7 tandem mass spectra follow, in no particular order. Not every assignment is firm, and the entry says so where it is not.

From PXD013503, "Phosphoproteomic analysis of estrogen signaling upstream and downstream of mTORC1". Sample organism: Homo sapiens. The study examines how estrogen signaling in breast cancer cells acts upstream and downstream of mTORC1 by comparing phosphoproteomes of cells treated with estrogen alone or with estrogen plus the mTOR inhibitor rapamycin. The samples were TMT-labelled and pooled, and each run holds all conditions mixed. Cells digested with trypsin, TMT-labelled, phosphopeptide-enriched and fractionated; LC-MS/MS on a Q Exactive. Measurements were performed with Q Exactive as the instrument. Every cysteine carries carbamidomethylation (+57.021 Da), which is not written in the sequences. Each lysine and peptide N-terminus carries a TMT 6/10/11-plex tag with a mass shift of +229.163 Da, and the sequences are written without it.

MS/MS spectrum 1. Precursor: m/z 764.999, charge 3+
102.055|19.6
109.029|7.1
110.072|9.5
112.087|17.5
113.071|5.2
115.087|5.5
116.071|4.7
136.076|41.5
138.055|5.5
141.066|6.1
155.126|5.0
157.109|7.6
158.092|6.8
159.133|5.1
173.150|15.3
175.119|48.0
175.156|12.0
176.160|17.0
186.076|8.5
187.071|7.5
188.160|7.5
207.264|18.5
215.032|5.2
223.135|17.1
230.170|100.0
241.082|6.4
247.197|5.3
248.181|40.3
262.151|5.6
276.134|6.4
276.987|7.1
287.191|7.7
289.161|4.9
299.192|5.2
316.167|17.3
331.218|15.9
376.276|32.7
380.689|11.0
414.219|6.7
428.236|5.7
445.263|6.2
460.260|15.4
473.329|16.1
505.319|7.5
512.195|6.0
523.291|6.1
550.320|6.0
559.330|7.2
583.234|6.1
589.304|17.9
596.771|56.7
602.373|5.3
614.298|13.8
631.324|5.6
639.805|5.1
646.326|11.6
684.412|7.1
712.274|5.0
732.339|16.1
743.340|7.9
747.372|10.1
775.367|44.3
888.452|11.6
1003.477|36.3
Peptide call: TEEGEIDYS[+79.9663]AEEGENRR, firm, 98%
Formula: C87[13C]4H143N25[15N]O41P
Calculated monoisotopic mass: 2291.9746 Da
Protein match: Heterogeneous nuclear ribonucleoprotein L-like (HNRNPLL, Q8WVV9)
Marked peaks:
102.055|19.6 E immonium
109.029|7.1 ?
110.072|9.5 ?
112.087|17.5 R-NH3 immonium
113.071|5.2 ?
115.087|5.5 ?
116.071|4.7 ?
136.076|41.5 Y immonium
138.055|5.5 ?
141.066|6.1 ?
155.126|5.0 ?
157.109|7.6 y1-H2O
158.092|6.8 y1-NH3
159.133|5.1 ?
173.150|15.3 ?
175.119|48.0 y1
175.156|12.0 ?
176.160|17.0 ?
186.076|8.5 ?
187.071|7.5 int. EG
188.160|7.5 ?
207.264|18.5 ?
215.032|5.2 ?
223.135|17.1 y3^2
230.170|100.0 whole tag
241.082|6.4 ?
247.197|5.3 ?
248.181|40.3 ?
262.151|5.6 ?
276.134|6.4 ?
276.987|7.1 ?
287.191|7.7 ?
289.161|4.9 ?
299.192|5.2 ?
316.167|17.3 y5^2
331.218|15.9 b1
376.276|32.7 ?
380.689|11.0 y6^2
414.219|6.7 ?
428.236|5.7 y3-NH3
445.263|6.2 y3
460.260|15.4 b2
473.329|16.1 ?
505.319|7.5 ?
512.195|6.0 ?
523.291|6.1 ?
550.320|6.0 ?
559.330|7.2 ?
583.234|6.1 ?
589.304|17.9 b3
596.771|56.7 y10-H3PO4^2
602.373|5.3 ?
614.298|13.8 y5-NH3
631.324|5.6 y5
639.805|5.1 ?
646.326|11.6 b4
684.412|7.1 ?
712.274|5.0 ?
732.339|16.1 precursor-H3PO4^3
743.340|7.9 y6-NH3
747.372|10.1 a5
775.367|44.3 b5
888.452|11.6 b6
1003.477|36.3 b7

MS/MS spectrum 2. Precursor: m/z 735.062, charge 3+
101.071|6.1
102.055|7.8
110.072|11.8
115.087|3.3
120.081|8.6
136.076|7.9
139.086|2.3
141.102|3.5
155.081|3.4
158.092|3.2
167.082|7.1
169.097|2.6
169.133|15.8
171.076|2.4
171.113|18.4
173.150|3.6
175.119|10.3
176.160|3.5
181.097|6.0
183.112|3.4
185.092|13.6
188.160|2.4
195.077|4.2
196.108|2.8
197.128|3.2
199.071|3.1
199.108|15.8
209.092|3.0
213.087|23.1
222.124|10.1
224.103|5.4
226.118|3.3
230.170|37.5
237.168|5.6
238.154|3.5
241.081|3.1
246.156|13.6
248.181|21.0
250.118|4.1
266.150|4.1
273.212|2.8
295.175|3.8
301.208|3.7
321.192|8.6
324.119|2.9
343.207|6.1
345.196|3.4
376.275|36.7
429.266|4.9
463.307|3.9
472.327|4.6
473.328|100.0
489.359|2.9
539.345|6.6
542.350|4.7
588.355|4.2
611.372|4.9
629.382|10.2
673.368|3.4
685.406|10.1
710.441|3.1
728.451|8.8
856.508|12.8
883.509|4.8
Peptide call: AQLSVQTS[+79.9663]PVPTPDPK, good, 90% / AQLSVQT[+79.9663]SPVPTPDPK, speculative, 5%
Formula: C89[13C]8H162N21[15N]2O32P
Calculated monoisotopic mass: 2202.1703 Da
Protein match: Synaptojanin-1 (SYNJ1, O43426)
Marked peaks (best match):
101.071|6.1 Q immonium
102.055|7.8 ?
110.072|11.8 ?
115.087|3.3 ?
120.081|8.6 ?
136.076|7.9 ?
139.086|2.3 ?
141.102|3.5 ?
155.081|3.4 ?
158.092|3.2 ?
167.082|7.1 ?
169.097|2.6 ?
169.133|15.8 ?
171.076|2.4 ?
171.113|18.4 ?
173.150|3.6 ?
175.119|10.3 ?
176.160|3.5 ?
181.097|6.0 ?
183.112|3.4 ?
185.092|13.6 ?
188.160|2.4 ?
195.077|4.2 ?
196.108|2.8 ?
197.128|3.2 ?
199.071|3.1 ?
199.108|15.8 ?
209.092|3.0 ?
213.087|23.1 ?
222.124|10.1 ?
224.103|5.4 ?
226.118|3.3 ?
230.170|37.5 whole tag
237.168|5.6 y2^2
238.154|3.5 ?
241.081|3.1 ?
246.156|13.6 ?
248.181|21.0 ?
250.118|4.1 ?
266.150|4.1 ?
273.212|2.8 a1
295.175|3.8 ?
301.208|3.7 b1
321.192|8.6 ?
324.119|2.9 ?
343.207|6.1 y4^2
345.196|3.4 ?
376.275|36.7 y1
429.266|4.9 b2
463.307|3.9 ?
472.327|4.6 ?
473.328|100.0 y2
489.359|2.9 ?
539.345|6.6 ?
542.350|4.7 b3
588.355|4.2 y3
611.372|4.9 b4-H2O
629.382|10.2 b4
673.368|3.4 ?
685.406|10.1 y4
710.441|3.1 b5-H2O
728.451|8.8 b5
856.508|12.8 b6
883.509|4.8 y6

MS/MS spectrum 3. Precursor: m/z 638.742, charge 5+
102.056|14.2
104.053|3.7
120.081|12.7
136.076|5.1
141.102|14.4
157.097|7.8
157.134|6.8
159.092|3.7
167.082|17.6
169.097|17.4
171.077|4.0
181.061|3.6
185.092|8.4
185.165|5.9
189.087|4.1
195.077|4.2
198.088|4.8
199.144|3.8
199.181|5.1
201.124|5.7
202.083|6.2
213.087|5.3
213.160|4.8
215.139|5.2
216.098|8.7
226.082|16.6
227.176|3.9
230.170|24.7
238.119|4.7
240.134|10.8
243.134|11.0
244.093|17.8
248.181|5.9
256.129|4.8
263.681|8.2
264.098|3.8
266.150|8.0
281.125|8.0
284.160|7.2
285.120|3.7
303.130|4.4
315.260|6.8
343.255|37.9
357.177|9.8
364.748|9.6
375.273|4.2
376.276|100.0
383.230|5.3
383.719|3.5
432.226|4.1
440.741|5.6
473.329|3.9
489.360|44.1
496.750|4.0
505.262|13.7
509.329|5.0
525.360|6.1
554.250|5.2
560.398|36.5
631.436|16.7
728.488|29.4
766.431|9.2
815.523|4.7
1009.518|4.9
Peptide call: not identified

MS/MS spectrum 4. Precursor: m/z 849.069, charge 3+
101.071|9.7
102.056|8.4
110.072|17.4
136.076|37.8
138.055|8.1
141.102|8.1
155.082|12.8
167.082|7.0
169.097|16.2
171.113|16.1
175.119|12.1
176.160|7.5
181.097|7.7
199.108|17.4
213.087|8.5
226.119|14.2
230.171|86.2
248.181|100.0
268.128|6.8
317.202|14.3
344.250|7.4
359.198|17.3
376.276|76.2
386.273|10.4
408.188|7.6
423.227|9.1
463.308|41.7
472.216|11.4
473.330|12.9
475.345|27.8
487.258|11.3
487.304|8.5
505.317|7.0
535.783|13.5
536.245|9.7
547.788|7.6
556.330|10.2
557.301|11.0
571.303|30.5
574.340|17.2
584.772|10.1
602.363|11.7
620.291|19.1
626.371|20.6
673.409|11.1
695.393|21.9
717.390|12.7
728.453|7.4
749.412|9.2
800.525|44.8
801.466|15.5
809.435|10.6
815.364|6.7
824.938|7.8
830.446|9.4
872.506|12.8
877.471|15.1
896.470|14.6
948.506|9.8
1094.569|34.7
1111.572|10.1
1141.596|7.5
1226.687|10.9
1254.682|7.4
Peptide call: unidentified

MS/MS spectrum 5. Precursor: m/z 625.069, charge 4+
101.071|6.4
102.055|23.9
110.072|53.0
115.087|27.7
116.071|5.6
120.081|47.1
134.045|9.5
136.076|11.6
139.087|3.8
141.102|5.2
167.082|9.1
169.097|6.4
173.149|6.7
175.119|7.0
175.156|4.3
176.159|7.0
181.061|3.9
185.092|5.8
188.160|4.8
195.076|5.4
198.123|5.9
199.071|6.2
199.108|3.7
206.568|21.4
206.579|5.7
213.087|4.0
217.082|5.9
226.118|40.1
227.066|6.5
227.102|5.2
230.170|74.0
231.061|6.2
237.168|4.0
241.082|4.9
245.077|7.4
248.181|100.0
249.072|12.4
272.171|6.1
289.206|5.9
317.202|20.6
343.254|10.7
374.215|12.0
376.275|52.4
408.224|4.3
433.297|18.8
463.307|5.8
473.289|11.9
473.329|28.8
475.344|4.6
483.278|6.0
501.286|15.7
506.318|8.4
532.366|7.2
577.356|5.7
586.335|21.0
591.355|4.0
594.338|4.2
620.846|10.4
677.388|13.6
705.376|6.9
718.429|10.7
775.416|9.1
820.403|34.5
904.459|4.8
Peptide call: SPSFGDPQLS[+79.9663]PEARPSTGK as its M+1 isotope, firm, 99%
Formula: C100[13C]8H173N26[15N]2O37P
Calculated monoisotopic mass: 2495.2463 Da
Protein match: Supervillin (SVIL, O95425)
Marked peaks:
101.071|6.4 Q immonium
102.055|23.9 E immonium
110.072|53.0 ?
115.087|27.7 ?
116.071|5.6 ?
120.081|47.1 F immonium
134.045|9.5 ?
136.076|11.6 ?
139.087|3.8 ?
141.102|5.2 ?
167.082|9.1 ?
169.097|6.4 ?
173.149|6.7 ?
175.119|7.0 ?
175.156|4.3 ?
176.159|7.0 ?
181.061|3.9 ?
185.092|5.8 ?
188.160|4.8 ?
195.076|5.4 ?
198.123|5.9 ?
199.071|6.2 ?
199.108|3.7 ?
206.568|21.4 ?
206.579|5.7 ?
213.087|4.0 ?
217.082|5.9 ?
226.118|40.1 ?
227.066|6.5 ?
227.102|5.2 ?
230.170|74.0 whole tag
231.061|6.2 ?
237.168|4.0 ?
241.082|4.9 ?
245.077|7.4 ?
248.181|100.0 ?
249.072|12.4 ?
272.171|6.1 ?
289.206|5.9 a1
317.202|20.6 b1
343.254|10.7 ?
374.215|12.0 ?
376.275|52.4 y1
408.224|4.3 ?
433.297|18.8 y2
463.307|5.8 ?
473.289|11.9 y7^2
473.329|28.8 ?
475.344|4.6 ?
483.278|6.0 b3-H2O
501.286|15.7 b3
506.318|8.4 ?
532.366|7.2 ?
577.356|5.7 ?
586.335|21.0 y9^2
591.355|4.0 ?
594.338|4.2 ?
620.846|10.4 y10-H3PO4^2
677.388|13.6 y11-H3PO4^2
705.376|6.9 b5
718.429|10.7 y5
775.416|9.1 ?
820.403|34.5 b6
904.459|4.8 ?

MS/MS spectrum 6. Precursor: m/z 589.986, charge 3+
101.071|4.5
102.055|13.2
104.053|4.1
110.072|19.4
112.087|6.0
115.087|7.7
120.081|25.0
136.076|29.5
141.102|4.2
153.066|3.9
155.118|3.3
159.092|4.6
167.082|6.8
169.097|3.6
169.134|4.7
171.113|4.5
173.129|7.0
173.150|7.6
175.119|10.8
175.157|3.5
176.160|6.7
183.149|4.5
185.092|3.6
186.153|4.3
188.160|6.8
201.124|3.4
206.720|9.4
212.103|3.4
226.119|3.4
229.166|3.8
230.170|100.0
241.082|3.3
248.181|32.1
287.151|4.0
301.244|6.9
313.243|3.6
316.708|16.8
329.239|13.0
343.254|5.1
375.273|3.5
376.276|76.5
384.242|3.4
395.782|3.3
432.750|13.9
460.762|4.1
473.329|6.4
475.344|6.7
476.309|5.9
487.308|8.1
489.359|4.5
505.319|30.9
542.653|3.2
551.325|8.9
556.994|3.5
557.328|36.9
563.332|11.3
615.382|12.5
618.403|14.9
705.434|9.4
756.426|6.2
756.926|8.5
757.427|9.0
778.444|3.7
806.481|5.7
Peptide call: VFRYS[+79.9663]TSLEK, firm, 98%
Formula: C72[13C]8H129N16[15N]2O24P
Calculated monoisotopic mass: 1766.9374 Da
Protein match: Spliceosome associated factor 3, U4/U6 recycling protein (SART3, Q15020)
Marked peaks:
101.071|4.5 ?
102.055|13.2 E immonium
104.053|4.1 ?
110.072|19.4 ?
112.087|6.0 R-NH3 immonium
115.087|7.7 ?
120.081|25.0 F immonium
136.076|29.5 Y immonium
141.102|4.2 ?
153.066|3.9 ?
155.118|3.3 ?
159.092|4.6 ?
167.082|6.8 ?
169.097|3.6 ?
169.134|4.7 ?
171.113|4.5 ?
173.129|7.0 int. SL-CO
173.150|7.6 ?
175.119|10.8 ?
175.157|3.5 ?
176.160|6.7 ?
183.149|4.5 ?
185.092|3.6 ?
186.153|4.3 ?
188.160|6.8 ?
201.124|3.4 int. SL
206.720|9.4 ?
212.103|3.4 ?
226.119|3.4 ?
229.166|3.8 ?
230.170|100.0 whole tag
241.082|3.3 ?
248.181|32.1 ?
287.151|4.0 ?
301.244|6.9 a1
313.243|3.6 ?
316.708|16.8 b3^2
329.239|13.0 b1
343.254|5.1 ?
375.273|3.5 ?
376.276|76.5 y1
384.242|3.4 ?
395.782|3.3 ?
432.750|13.9 b5-H3PO4^2
460.762|4.1 ?
473.329|6.4 ?
475.344|6.7 ?
476.309|5.9 b2
487.308|8.1 y2-H2O
489.359|4.5 ?
505.319|30.9 y2
542.653|3.2 ?
551.325|8.9 ?
556.994|3.5 ?
557.328|36.9 precursor-H3PO4^3
563.332|11.3 ?
615.382|12.5 b3-NH3
618.403|14.9 y3
705.434|9.4 y4
756.426|6.2 ?
756.926|8.5 ?
757.427|9.0 ?
778.444|3.7 b4-NH3
806.481|5.7 y5

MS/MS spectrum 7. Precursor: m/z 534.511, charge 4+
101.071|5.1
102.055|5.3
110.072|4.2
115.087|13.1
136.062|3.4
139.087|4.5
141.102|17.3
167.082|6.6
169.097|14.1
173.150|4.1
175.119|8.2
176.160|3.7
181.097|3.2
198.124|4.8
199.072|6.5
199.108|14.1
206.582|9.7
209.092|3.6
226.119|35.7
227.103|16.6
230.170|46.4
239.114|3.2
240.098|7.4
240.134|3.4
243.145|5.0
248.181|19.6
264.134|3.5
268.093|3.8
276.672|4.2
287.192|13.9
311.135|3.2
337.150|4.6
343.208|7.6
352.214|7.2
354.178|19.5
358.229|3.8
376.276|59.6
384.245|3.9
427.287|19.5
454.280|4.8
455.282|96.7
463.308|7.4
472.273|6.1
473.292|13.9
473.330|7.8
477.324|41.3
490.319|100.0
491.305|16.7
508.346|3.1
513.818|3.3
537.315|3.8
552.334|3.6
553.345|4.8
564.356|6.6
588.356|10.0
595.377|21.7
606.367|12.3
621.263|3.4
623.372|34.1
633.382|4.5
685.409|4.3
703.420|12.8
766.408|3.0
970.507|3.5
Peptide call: GPAPAPQQCS[+79.9663]EPETK, firm, 99%
Formula: C82[13C]8H146N21[15N]2O32PS
Calculated monoisotopic mass: 2134.0172 Da
Protein match: Rab-like protein 6 (RABL6, Q3YEC7)
Marked peaks:
101.071|5.1 Q immonium
102.055|5.3 E immonium
110.072|4.2 ?
115.087|13.1 ?
136.062|3.4 ?
139.087|4.5 ?
141.102|17.3 ?
167.082|6.6 ?
169.097|14.1 ?
173.150|4.1 ?
175.119|8.2 ?
176.160|3.7 ?
181.097|3.2 ?
198.124|4.8 ?
199.072|6.5 ?
199.108|14.1 ?
206.582|9.7 ?
209.092|3.6 ?
226.119|35.7 ?
227.103|16.6 ?
230.170|46.4 whole tag
239.114|3.2 ?
240.098|7.4 ?
240.134|3.4 int. APA
243.145|5.0 ?
248.181|19.6 ?
264.134|3.5 ?
268.093|3.8 ?
276.672|4.2 ?
287.192|13.9 b1
311.135|3.2 ?
337.150|4.6 ?
343.208|7.6 y4-H2O^2
352.214|7.2 y4^2
354.178|19.5 int. PQQ
358.229|3.8 ?
376.276|59.6 y1
384.245|3.9 b2
427.287|19.5 a3
454.280|4.8 ?
455.282|96.7 b3
463.308|7.4 ?
472.273|6.1 ?
473.292|13.9 ?
473.330|7.8 ?
477.324|41.3 y2
490.319|100.0 ?
491.305|16.7 ?
508.346|3.1 ?
513.818|3.3 ?
537.315|3.8 ?
552.334|3.6 b4
553.345|4.8 ?
564.356|6.6 ?
588.356|10.0 y3-H2O
595.377|21.7 a5
606.367|12.3 y3
621.263|3.4 ?
623.372|34.1 b5
633.382|4.5 ?
685.409|4.3 y4-H2O
703.420|12.8 y4
766.408|3.0 ?
970.507|3.5 ?